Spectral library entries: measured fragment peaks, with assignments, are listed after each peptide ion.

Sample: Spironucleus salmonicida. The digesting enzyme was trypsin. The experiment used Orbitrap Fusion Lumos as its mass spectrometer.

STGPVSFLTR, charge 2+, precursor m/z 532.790
122.081 136
127.086 39 int(GP-CO)
149.044 63
155.081 118 int(GP)
161.091 42 a2
167.054 165
169.133 65 int(PV-CO)
171.076 53 b2-H2O
175.118 40 y1
197.127 35 int(PV)
221.083 261
225.042 445
226.154 38
227.021 34
228.096 51 b3-H2O
239.094 780
295.101 155
299.060 356
389.249 143 y3
410.237 48 y7++
438.746 40 y8++
495.850 49
496.252 39
523.780 47 precursor-H2O++
536.316 266 y4
561.296 47
623.347 999 y5
708.365 145
709.366 150
722.417 313 y6
807.431 54
819.469 231 y7
876.490 595 y8
971.790 70
971.880 47
Match confidence: confident

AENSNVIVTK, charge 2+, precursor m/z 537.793
122.081 52
129.102 150 y1-H2O
130.086 31 y1-NH3
147.112 175 y1
149.044 55
155.081 161
167.055 172
173.091 495 a2
175.118 38
197.127 43
201.086 262 b2
223.062 64
224.040 63
226.081 58
239.094 74
248.160 330 y2
281.050 172
299.061 999
301.057 509
316.123 45 int(NSN)
344.974 48
345.975 74
347.227 358 y3
351.032 45
360.027 154
360.197 64
361.025 55
415.035 153
415.192 189 int(NSNV)
416.036 323
417.033 317
460.311 266 y4
486.013 47
495.821 48
504.105 50
505.104 51
528.277 156
559.378 131 y5
570.250 55
601.340 57
610.318 59
659.368 61
673.424 85 y6
760.456 386 y7
770.443 59
787.465 72
805.501 51
849.406 143
857.470 182 y8-NH3
874.496 750 y8
971.590 57
971.734 54
971.828 126
986.525 54
1014.511 77
Match confidence: confident

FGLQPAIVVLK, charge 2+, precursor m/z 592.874
120.080 79 immonium F
122.081 21
133.085 192
147.112 20 y1
157.133 83
169.096 56
177.101 22 a2
177.111 78
185.127 104
197.127 22
205.096 121 b2
221.137 18
239.093 21
239.148 18
242.149 107
260.195 61 y2
282.180 127 int(PAI)
285.008 72
299.060 44
299.170 42 int(GLQ)
318.179 154 b3
335.206 98
353.253 63
355.068 224
359.263 100 y3
365.216 42
381.211 33
381.248 211 int(PAIV)
393.211 48
425.279 75
446.236 80 b4
452.321 19
458.331 131 y4
466.282 159
480.316 190 int(PAIVV)
492.280 55
494.331 44
509.269 40
509.303 15
565.403 21
571.415 44 y5
575.361 143
622.350 111
642.450 49 y6
698.417 24
735.436 205
739.503 999 y7
740.568 20
834.503 107
849.550 25
850.535 157 y8-NH3
867.559 78 y8
931.556 279
971.696 26
971.848 36
980.647 18 y9
1002.591 126
1020.641 24 y10-NH3
1037.667 95 y10
1156.642 17
Match confidence: confident

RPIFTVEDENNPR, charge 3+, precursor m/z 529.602
120.081 58 immonium F
122.081 355
143.118 122
171.113 474
173.128 360 int(TV-CO)
175.119 107 y1
185.092 89
201.123 86 int(TV)
255.145 128 y2-NH3
272.159 99
272.172 474 y2
327.700 104
353.217 96
363.219 409
386.213 111 y3
393.209 654
412.753 539
472.288 829
500.256 346 y4
514.314 182 b4
587.368 138 a5
597.352 688 b5-H2O
615.360 669 b5
629.299 190 y5
672.403 999
686.434 341 a6
714.428 366 b6
743.441 177
744.327 813 y6
855.358 149 y7-H2O
856.360 162 y7-H2O isotope
873.370 511 y7
968.544 134
1147.821 128
Match confidence: confident

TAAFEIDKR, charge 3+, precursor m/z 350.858
120.081 214 immonium F
145.097 180 a2
147.112 70
173.092 72 b2
175.119 189 y1
180.034 85
185.165 340
191.117 200 int(AF-CO)
198.045 70
199.180 90
219.113 115 int(AF)
229.129 34
230.993 36
242.150 36
246.155 73
249.123 99
274.021 177
276.155 39
292.031 107
293.009 104
303.213 536 y2
321.681 42 y5-H2O++
330.686 27 y5++
348.154 24 int(AFE)
359.239 186
404.222 149 y6++
418.241 130 y3
469.288 105
470.270 127
472.276 180
476.246 101
487.298 999
517.310 23
531.323 263 y4
589.326 31
600.382 203
642.354 67 y5-H2O
660.365 633 y5
807.435 178 y6
970.906 27
971.041 34
971.130 35
1045.720 27
Match confidence: confident